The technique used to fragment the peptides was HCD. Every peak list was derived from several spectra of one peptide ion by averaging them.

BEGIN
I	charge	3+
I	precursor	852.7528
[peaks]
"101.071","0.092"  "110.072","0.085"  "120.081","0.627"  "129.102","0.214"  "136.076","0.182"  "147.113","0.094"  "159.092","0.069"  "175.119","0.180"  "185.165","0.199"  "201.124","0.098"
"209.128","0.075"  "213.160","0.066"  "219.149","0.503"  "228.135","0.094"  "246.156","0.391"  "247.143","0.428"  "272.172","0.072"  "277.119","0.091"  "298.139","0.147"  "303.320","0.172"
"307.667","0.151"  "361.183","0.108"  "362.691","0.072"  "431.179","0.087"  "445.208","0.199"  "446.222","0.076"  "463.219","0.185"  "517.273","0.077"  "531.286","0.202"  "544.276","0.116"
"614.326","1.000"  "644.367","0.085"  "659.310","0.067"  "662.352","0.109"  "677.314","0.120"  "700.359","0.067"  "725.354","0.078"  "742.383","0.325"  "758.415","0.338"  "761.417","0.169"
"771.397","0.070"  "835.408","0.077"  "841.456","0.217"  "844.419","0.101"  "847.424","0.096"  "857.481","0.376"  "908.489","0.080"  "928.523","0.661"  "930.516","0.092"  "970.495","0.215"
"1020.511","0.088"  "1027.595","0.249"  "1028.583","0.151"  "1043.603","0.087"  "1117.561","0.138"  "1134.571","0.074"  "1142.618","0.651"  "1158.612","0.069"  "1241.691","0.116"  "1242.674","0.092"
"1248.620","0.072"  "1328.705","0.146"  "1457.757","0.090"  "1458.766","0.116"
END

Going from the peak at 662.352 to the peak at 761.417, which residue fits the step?
With a residue mass of 99.068, valine (V) matches the gap of 99.065.

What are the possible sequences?
AKDSFLVFGDMDLFEVQPASSPR (very strong)

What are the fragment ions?
- y1, 175.119
- y2, 272.172
- y5, 517.273
- y6, 614.326
- y6^2+, 307.667
- y7, 742.383
- y8, 841.456
- y9, 970.495
- y10, 1117.561
- b6, 662.352
- b7, 761.417
- b8, 908.489
- y7-NH3, 725.354
- y7-H2O^2+, 362.691
- b3-NH3, 298.139
- int(DSFL), 463.219
- imm(Q), 101.071
- imm(F), 120.081